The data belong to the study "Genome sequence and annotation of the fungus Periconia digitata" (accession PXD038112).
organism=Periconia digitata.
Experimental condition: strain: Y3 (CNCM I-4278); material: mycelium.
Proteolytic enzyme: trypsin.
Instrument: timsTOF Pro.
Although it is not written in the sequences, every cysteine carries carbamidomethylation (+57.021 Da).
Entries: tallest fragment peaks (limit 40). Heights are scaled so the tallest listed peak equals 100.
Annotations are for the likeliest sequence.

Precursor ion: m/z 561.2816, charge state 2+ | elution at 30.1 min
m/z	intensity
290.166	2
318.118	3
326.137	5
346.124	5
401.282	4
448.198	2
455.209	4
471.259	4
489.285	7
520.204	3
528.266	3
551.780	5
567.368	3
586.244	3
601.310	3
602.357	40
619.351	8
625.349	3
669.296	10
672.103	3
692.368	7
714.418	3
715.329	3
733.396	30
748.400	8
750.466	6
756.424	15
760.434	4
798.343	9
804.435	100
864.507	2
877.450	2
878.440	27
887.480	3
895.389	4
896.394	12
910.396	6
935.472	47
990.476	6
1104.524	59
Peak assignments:
m/z 602.357: y5
m/z 733.396: y6
m/z 804.435: y7
m/z 935.472: y8
m/z 520.204: b4
m/z 471.259: y4-H2O
Interpretation: WMAMLVTNR [0.99]
Formula: C49H80N14O12S2 | Theoretical neutral mass: 1120.5522 Da | Precursor mass error: -3.1 ppm | Matched intensity: 47% | Bonds covered: 4 of 8 | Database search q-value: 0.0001 | Species: Periconia digitata | Measured neutral mass: 1120.549 Da